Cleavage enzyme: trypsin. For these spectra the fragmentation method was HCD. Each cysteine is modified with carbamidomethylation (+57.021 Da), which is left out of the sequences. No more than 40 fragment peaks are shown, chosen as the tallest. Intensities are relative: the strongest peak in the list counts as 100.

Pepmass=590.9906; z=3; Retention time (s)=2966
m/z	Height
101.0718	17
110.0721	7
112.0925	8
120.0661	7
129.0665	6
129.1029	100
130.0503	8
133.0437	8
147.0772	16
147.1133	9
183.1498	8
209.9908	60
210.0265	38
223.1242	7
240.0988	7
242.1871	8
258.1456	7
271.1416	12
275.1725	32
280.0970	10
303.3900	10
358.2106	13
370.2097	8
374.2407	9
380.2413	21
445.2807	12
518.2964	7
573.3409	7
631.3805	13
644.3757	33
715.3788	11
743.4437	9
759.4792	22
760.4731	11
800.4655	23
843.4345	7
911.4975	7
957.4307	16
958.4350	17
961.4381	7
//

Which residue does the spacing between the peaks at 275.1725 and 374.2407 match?
The gap is 99.0682, which matches valine (V), residue mass 99.0684.

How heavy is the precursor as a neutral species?
It comes to 1769.950 Da, via (m/z − 1.00728) × 3.

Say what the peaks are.
147.08: y1 +Q
275.17: y2 +K
374.24: y3 +V
445.28: y4 +A
573.34: y5 +Q
644.38: y6 +A
743.44: y7 +V
800.47: y8 +G
242.19: b2 +LK
715.38: b8
843.43: b9 +Q
129.07: y1-H2O
130.05: y1-NH3
258.15: y2-NH3
911.50: y9-NH3
271.14: internal AQA
370.21: internal VAQA
101.07: immonium Q

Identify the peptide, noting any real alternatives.
LKGSGSGQQQGVAQAVKQ
Confidence: 0.99
Runners-up: none found

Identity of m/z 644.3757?
Peak at m/z 644.3757, assigned y6: the last 6 residues (AQAVKQ), charge 1+.

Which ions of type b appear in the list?
b2, b8 and b9.